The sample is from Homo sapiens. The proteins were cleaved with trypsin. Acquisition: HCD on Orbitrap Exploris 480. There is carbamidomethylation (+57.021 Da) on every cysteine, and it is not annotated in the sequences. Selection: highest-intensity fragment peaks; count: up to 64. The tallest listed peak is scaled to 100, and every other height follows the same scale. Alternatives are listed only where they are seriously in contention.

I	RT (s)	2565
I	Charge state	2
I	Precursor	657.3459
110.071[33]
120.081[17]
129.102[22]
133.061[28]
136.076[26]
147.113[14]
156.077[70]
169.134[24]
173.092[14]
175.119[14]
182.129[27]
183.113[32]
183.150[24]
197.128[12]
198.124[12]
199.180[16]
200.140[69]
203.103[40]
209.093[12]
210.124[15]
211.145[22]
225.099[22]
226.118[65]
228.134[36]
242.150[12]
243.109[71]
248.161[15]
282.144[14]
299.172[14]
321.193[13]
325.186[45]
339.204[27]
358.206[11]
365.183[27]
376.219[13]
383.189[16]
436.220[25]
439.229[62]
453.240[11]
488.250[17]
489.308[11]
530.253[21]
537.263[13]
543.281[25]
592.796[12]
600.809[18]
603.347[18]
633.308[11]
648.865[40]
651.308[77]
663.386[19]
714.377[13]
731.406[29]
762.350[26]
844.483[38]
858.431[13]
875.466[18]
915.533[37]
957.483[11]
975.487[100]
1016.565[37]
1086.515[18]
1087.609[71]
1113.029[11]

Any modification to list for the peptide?
None to report.

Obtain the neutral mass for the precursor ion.
The m/z less the proton mass (1.00728), all multiplied by 2, is 1312.677 Da.

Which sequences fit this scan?
LPQPVQPDPVSH 0.99

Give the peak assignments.
y9: 975.487
y6: 651.308
y2: 243.109
y1: 156.077
y4: 439.229
int. QPV: 325.186
immonium H: 110.071
b3: 339.204
y7-NH3: 762.350
y10-H2O 2+: 543.281
a2: 183.150
b2: 211.145
y2-H2O: 225.099
b6: 663.386
y10-NH3: 1086.515
b8: 875.466
y11 2+: 600.809
y9 2+: 488.250
b3-H2O: 321.193
b8-NH3: 858.431
y6-H2O: 633.308
y9-H2O: 957.483

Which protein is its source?
Integrin beta-1 (ITGB1, P05556), residues 679 to 690.

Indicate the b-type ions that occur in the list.
b2, b3, b6 and b8.

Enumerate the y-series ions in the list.
y1, y2, y4, y6, y9 and y11.